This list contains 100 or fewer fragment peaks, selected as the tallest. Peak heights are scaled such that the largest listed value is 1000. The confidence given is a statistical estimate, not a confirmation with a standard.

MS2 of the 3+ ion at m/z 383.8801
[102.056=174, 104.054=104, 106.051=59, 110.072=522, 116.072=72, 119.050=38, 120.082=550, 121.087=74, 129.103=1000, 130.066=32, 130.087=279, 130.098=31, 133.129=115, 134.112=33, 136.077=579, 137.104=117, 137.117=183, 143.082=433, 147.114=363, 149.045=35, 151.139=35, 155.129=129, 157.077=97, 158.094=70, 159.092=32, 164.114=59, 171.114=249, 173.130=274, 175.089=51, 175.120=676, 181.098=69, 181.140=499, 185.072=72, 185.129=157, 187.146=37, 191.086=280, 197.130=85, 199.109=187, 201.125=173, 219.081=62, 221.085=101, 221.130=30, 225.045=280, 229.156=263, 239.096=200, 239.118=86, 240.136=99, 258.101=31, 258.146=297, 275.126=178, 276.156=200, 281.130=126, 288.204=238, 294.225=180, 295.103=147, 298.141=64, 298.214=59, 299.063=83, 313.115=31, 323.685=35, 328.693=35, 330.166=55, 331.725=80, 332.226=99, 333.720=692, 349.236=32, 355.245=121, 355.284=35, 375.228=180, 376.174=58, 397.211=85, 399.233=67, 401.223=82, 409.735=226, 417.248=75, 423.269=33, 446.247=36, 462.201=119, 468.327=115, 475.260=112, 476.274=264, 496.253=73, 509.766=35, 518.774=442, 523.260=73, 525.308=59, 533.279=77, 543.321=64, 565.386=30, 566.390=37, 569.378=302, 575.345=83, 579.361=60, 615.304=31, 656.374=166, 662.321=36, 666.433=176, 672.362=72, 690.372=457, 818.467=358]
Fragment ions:
* 129.103 = y_1-18
* 690.372 = y_6
* 518.774 = y_9^2
* 147.114 = y_1
* 818.467 = y_7
* 258.146 = y_2-18
* 130.087 = y_1-17
* 173.130 = a_2
* 476.274 = y_4
* 409.735 = y_7^2
* 276.156 = y_2
* 375.228 = y_3
* 102.056 = imm. E
* 201.125 = b_2
* 462.201 = int SMKD
* 475.260 = y_8^2
* 104.054 = imm. M
* 575.345 = y_5
* 401.223 = y_7-17^2
* 672.362 = y_6-18
* 330.166 = int TVE
* 509.766 = y_9-18^2
Top hit: LSMKDVTVEK (99%)
Modified residues: none
Elemental formula: C49H88N12O17S
Matched intensity: 33%
Source protein: Charged multivesicular body protein 7 (CHMP7, Q8WUX9)
Residues: 334-343
Order taken from the database: none

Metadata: The sample analysed here came from Homo sapiens. Protease for the digest: trypsin. Fragmentation mode: HCD.